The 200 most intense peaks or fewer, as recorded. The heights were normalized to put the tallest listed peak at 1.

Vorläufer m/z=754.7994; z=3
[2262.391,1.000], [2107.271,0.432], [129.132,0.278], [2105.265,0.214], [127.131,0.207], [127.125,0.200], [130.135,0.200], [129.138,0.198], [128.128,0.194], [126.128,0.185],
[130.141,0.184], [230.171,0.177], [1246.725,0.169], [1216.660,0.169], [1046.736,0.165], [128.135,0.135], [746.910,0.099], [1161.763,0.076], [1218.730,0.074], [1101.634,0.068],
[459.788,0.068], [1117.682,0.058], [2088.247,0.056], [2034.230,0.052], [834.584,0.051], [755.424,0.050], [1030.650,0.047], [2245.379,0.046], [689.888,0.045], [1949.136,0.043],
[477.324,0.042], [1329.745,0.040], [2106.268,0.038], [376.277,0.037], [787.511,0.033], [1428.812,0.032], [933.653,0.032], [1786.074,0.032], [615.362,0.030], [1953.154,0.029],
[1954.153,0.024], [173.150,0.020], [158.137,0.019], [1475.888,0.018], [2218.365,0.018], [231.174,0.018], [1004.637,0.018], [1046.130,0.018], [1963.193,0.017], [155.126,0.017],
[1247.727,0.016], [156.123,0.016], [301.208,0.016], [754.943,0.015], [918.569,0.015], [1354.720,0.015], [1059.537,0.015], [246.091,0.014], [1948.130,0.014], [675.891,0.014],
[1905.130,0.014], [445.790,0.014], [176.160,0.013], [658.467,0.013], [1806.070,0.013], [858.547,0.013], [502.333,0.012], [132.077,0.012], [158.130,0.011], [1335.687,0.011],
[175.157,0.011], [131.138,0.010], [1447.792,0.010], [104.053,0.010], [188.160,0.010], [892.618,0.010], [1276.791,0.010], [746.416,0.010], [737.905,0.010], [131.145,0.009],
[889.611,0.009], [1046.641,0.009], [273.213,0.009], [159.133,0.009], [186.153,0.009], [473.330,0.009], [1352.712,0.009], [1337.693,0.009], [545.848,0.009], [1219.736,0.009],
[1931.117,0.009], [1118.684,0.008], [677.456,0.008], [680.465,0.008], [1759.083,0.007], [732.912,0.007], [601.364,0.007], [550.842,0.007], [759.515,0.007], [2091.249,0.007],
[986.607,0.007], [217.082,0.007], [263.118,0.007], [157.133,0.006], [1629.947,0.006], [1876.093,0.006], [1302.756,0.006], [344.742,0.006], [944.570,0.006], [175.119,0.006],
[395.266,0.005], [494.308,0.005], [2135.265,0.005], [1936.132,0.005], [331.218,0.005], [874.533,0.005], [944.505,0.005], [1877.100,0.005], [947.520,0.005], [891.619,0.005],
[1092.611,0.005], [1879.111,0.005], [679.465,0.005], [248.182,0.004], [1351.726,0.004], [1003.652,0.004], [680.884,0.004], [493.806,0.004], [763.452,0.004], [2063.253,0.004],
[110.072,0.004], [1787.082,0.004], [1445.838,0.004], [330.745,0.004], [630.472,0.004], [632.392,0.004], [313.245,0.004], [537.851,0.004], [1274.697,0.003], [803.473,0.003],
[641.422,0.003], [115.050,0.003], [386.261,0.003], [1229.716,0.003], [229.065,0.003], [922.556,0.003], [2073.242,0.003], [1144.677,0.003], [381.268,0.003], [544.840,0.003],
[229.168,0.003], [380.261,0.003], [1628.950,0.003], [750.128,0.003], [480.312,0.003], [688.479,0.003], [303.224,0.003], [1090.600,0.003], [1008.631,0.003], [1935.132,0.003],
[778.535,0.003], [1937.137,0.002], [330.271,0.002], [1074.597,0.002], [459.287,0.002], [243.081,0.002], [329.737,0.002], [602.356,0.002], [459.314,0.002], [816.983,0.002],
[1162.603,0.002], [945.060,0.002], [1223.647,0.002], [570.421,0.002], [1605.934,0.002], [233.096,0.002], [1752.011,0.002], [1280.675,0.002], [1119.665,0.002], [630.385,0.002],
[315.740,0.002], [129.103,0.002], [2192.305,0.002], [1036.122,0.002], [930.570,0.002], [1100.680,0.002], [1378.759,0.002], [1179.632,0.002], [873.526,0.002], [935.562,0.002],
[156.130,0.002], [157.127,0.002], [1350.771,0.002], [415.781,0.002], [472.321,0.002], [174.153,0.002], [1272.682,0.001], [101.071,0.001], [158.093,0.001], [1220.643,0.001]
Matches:
- [TMT6plex]-AK[TMT6plex]EAQDDLVK[TMT6plex]TK[TMT6plex] [99%]
Mods: a TMT 6/10/11-plex tag on the N-terminus, a TMT 6/10/11-plex tag on K2, a TMT 6/10/11-plex tag on K10 and a TMT 6/10/11-plex tag on K12
Mass error: -0.1 ppm
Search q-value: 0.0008
Protein's organism: Homo sapiens
Neutral mass: 2261.376 Da
Assigned peaks: y1 = 376.277; y2 = 477.324; y3 = 834.584; y4 = 933.653; y5 = 1046.736; y6 = 1161.763; y7 = 1276.791; y9 = 1475.888; b1 = 301.208; b2 = 658.467; b2²⁺ = 329.737; b3 = 787.511; b4 = 858.547; b5 = 986.607; b5²⁺ = 493.806; b6 = 1101.634; b7 = 1216.660; b8 = 1329.745; b9 = 1428.812; b10 = 1786.074; y2-H2O = 459.314; y7-NH3²⁺ = 630.385; a1 = 273.213; a2 = 630.472; a3 = 759.515; precursor = 2262.391; int LVK[TMT6plex] = 570.421; Q immonium = 101.071; tag ion = 230.171; reporter = 126.128; reporter = 127.125; reporter = 127.131; reporter = 128.128; reporter = 128.135; reporter = 129.132; reporter = 129.138; reporter = 130.135; reporter = 130.141; reporter = 131.138; reporter = 131.145; tag ion+i = 231.174; b10+i = 1787.082

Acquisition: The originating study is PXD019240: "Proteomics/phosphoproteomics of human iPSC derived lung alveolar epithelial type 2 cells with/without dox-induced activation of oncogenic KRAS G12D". The analysed material came from Homo sapiens. Experimental condition: strain: iPSC line with NKX2-1 GFP and SFTPC tdTomato reporters; material: iPSC-derived alveolar epithelial type 2 cells; genotype: doxycycline-inducible KRAS G12D in AAVS1; extract: whole proteome; tmt mix: doxycycline vs vehicle. The sample was digested using trypsin. These spectra were measured on Q Exactive HF-X. Fragment peaks have been charge-reduced to 1+ wherever their charge could be determined.